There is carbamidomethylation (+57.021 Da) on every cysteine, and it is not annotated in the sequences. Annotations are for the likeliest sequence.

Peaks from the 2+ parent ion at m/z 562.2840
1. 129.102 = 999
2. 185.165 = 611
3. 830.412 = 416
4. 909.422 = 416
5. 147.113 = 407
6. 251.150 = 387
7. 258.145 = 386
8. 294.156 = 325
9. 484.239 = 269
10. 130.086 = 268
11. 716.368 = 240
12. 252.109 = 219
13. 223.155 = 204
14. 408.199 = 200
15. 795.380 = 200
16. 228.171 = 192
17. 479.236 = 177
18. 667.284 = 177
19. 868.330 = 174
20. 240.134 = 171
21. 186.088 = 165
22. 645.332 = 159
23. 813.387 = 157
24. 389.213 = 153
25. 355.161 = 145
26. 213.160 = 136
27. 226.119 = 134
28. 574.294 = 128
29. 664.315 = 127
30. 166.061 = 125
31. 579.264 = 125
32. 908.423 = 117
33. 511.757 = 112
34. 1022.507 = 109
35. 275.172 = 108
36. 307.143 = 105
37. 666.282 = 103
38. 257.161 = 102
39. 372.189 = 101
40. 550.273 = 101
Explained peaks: 147.113 -> y1; 275.172 -> y2; 389.213 -> y3; 574.294 -> y5; 645.332 -> y6; 716.368 -> y7; 830.412 -> y8; 484.239 -> y9++; 294.156 -> b2; 408.199 -> b3; 479.236 -> b4; 550.273 -> b5; 664.315 -> b6; 130.086 -> y1-NH3; 257.161 -> y2-H2O; 258.145 -> y2-NH3; 372.189 -> y3-NH3; 813.387 -> y8-NH3; 129.102 -> a1; 186.088 -> int(NA); 252.109 -> int(HN)
Rank 1: [Carbamyl]-LHNAANANQK
Conf.: 0.99
Elemental formula: C45H74N18O16
Mass error: +0.4 ppm
Source protein: CCR4-NOT transcription complex subunit 3 (CNOT3, O75175)
Species: Homo sapiens
Measured neutral mass: 1122.553 Da
Residues whose order the peaks leave open: none

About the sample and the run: The sample derives from Homo sapiens. Sample conditions: clinical group: histologically normal; time: adult; material: monocytes; extract: basic reversed-phase peptide fractionation; method: basic reversed-phase fractionation, LTQ Orbitrap Elite; fraction: 27. Cleaved with trypsin. Fragmentation used: HCD.